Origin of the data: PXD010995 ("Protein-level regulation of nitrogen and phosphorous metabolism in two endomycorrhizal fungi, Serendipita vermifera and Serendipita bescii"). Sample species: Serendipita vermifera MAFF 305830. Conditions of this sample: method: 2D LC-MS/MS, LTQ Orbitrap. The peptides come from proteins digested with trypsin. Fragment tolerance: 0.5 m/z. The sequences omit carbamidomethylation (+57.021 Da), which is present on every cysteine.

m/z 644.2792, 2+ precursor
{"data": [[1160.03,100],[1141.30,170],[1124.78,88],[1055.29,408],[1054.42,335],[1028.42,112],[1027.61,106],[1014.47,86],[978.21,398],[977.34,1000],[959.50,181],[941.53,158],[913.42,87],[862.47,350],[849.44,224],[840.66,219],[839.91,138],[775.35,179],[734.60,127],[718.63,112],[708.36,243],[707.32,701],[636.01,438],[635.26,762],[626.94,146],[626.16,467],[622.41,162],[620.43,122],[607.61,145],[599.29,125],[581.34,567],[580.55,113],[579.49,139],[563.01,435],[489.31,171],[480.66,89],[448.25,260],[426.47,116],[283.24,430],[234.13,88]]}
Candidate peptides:
* YFDSGDYALSK with a sodium ion in place of a proton (+21.982 Da) (unlocalised) (prob. 90%)
Species: Serendipita vermifera | Precursor neutral mass: 1286.544 Da
Peak assignments:
234.13: y2
581.34: y5
775.35: y7
862.47: y8
977.34: y9
489.31: y9++
563.01: y10++
707.32: b6
941.53: b8
1054.42: b9
1141.30: b10
959.50: y9-H2O
283.24: a2
635.26: p-H2O++
708.36: b6 isotope
978.21: y9 isotope